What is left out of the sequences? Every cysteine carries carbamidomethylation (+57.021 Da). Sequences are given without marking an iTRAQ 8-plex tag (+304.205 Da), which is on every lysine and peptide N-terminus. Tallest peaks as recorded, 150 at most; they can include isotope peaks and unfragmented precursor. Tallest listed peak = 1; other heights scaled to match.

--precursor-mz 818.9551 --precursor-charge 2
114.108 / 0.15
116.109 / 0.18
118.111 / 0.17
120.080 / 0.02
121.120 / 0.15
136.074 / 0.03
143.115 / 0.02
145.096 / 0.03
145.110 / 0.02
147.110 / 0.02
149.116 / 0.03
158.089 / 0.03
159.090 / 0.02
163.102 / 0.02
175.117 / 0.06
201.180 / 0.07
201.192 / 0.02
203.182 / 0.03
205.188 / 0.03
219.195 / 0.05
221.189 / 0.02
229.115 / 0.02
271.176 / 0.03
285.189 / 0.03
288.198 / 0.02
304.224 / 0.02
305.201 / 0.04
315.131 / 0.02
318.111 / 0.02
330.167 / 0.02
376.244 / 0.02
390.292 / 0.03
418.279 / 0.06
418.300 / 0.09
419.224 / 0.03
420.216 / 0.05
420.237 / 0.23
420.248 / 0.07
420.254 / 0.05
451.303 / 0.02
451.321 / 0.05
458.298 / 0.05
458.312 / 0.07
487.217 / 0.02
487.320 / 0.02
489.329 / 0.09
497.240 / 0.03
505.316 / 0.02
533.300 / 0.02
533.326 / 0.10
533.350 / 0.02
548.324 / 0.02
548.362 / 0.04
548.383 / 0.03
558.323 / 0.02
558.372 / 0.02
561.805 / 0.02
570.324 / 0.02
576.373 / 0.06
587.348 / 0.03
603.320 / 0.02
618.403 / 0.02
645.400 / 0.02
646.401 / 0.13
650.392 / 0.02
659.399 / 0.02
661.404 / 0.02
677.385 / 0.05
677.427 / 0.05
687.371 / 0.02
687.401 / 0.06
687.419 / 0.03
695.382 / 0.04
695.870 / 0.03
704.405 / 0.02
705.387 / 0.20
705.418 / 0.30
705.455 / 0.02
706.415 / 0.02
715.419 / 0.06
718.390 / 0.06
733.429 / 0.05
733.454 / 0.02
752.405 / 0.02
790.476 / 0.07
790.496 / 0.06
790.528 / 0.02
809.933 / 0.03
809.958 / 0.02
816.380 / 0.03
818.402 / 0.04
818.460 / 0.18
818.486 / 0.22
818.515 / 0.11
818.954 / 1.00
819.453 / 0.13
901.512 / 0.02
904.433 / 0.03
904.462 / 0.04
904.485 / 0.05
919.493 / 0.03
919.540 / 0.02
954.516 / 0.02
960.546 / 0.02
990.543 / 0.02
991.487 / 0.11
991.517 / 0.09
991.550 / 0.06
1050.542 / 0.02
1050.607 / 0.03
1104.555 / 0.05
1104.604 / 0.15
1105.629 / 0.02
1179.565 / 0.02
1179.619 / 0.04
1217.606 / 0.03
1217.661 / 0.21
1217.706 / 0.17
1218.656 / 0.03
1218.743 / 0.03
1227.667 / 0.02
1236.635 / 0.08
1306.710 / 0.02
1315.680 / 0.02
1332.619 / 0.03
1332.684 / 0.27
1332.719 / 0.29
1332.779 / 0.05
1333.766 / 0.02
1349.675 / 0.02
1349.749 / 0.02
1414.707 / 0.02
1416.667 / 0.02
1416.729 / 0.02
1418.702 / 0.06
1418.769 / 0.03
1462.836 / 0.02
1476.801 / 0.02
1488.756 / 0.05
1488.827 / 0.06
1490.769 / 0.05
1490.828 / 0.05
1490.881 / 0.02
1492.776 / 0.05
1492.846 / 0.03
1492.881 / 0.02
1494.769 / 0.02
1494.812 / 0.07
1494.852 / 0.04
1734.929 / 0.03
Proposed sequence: DLLSWMEGIIR
Match probability: 99%
Formula: C67[13C]7H121N18[15N]O20S
Matched intensity: 39%
Bond coverage: 10 of 10
Taxon: Felis catus
Measured neutral mass: 1635.896 Da
Matched peaks: 114.108: reporter; 116.109: reporter; 118.111: reporter; 121.120: reporter; 158.089: y1-NH3; 159.090: Imm-W; 175.117: y1; 271.176: y2-NH3; 288.198: y2; 318.111: internal-MEG; 420.237: b1; 458.312: y4; 533.326: b2; 570.324: y5-NH3; 587.348: y5; 618.403: a3; 646.401: b3; 715.419: b4-H2O; 718.390: y6; 733.429: b4; 809.958: prec-H2O²⁺; 818.954: prec²⁺; 819.453: prec²⁺ M+1; 901.512: b5-H2O; 904.462: y7; 991.517: y8; 1050.542: b6; 1104.604: y9; 1179.619: b7; 1217.661: y10; 1218.656: y10 M+1; 1236.635: b8

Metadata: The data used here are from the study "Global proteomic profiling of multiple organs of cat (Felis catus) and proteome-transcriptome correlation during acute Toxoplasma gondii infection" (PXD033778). Sample origin: Felis catus. Conditions of this sample: time: 7 days post-infection. Peptides were produced with trypsin as the protease. Instrument used: TripleTOF 5600.